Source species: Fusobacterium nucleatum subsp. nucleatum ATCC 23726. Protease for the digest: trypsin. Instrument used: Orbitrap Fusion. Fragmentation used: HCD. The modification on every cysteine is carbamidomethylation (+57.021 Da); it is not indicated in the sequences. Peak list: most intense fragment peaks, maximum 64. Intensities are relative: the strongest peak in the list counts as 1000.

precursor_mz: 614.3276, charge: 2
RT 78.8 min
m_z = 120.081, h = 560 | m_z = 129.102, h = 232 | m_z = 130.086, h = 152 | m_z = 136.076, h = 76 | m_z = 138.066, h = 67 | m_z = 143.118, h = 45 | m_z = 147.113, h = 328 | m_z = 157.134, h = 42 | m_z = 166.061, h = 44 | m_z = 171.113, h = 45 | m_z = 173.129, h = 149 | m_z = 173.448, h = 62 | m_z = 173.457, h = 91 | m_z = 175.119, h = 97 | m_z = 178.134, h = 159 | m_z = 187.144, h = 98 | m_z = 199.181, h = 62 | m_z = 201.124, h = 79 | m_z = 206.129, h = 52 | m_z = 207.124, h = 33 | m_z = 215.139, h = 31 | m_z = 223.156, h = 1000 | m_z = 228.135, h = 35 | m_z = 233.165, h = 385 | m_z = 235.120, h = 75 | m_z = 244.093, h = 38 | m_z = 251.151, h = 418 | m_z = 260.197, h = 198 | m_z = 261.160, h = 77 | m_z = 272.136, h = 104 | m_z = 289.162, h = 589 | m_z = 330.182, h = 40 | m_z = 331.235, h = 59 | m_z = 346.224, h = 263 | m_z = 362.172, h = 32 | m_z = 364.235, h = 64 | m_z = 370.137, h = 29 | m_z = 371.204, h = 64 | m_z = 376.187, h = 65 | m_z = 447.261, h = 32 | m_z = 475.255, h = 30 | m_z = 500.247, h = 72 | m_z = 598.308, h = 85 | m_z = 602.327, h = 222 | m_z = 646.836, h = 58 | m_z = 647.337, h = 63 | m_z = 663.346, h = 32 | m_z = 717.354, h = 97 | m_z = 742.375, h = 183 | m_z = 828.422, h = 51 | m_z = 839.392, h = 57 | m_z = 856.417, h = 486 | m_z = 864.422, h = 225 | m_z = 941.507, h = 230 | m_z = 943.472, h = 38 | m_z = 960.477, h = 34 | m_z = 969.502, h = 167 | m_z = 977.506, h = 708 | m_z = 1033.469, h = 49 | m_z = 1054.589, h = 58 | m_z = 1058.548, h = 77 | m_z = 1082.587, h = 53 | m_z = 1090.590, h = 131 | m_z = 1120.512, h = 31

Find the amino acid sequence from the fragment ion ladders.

Precursor neutral mass is 1226.641 Da (m/z 614.3276, charge state 2+).

Reading from the C-terminal end, the y series starts at water plus a proton (19.018):
y1 175.119: +156.101 = R
y2 289.162: +114.043 = N
y ion 602.327: +313.165 = a stretch that the mass alone does not identify
y ion 717.354: +115.027 = D
y ion 864.422: +147.068 = F
y ion 977.506: +113.084 = L/I
y ion 1090.590: +113.084 = L/I
What is left from the last y ion to MH+: 137.06 = H

The b ions, taken from the N-terminus, build up from a proton (1.007):
b2 251.151: +250.144 = a gap, perhaps H + L/I
b3 364.235: +113.084 = L/I

These singly charged ions give only part of the sequence: HLLFD(313.165 Da)NR. Leu and Ile weigh the same, so both are written L.

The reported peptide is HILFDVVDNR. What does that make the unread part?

- VVD: calculated 313.164, observed 313.165
Calculated mass 1226.641 Da; observed 1226.641 Da.

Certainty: high
Peak annotations: y1 (175.12), y2 (289.16), y5 (602.33), y6 (717.35), y7 (864.42), y8 (977.51), y9 (1090.59), b2 (251.15), b3 (364.24), y2-NH3 (272.14), y8-NH3 (960.48), b3-H2O (346.22), a2 (223.16), int LF-CO (233.17), int LF (261.16), int FDV (362.17), int LFD (376.19), int LFDV (475.26), imm(F) (120.08)